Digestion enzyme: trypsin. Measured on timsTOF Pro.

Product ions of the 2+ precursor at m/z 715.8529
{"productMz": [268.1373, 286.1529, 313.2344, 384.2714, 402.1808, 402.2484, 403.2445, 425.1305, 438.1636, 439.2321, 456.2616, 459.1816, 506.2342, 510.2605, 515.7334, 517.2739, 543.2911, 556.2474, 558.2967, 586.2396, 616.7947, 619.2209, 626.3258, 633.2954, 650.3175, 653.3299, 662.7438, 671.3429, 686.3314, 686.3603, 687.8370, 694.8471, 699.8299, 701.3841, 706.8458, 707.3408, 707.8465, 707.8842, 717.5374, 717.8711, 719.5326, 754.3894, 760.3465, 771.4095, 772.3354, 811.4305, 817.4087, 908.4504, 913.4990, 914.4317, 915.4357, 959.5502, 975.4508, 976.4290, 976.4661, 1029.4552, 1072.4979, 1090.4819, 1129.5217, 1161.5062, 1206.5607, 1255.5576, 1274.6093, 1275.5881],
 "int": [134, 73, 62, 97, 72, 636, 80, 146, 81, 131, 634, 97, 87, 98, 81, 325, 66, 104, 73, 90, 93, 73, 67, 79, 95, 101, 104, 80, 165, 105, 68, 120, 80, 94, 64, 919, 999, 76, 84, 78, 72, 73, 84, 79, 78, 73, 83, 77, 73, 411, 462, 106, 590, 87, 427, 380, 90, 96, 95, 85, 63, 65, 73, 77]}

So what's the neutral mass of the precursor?
1429.691 Da. Working: subtract the proton mass 1.00728 from the m/z, then multiply by 2.

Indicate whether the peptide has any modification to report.
None to report.

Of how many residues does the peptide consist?
It contains 12 residues.

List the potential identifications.
RLADSQQDDVQR
Conf.: 99%
Could also be: n/a

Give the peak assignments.
ion	m/z
p-NH3++ M+1	707.8465
p-NH3++	707.3408
y3	402.2484
b4	456.2616
y8	975.4508
b8 M+1	915.4357
b8	914.4317
b9	1029.4552
y4	517.2739
b4-NH3	439.2321
b10-NH3++	556.2474
b6-H2O	653.3299
DSQQ internal	459.1816
y9	1090.4819
b9-H2O++	506.2342
y10	1161.5062
y6	760.3465
b6	671.3429
y11	1274.6093
y2-NH3	286.1529
b5	543.2911
p-H2O++	706.8458
a3	313.2344

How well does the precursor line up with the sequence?
Calc. m/z 715.8528, error +0.2 ppm.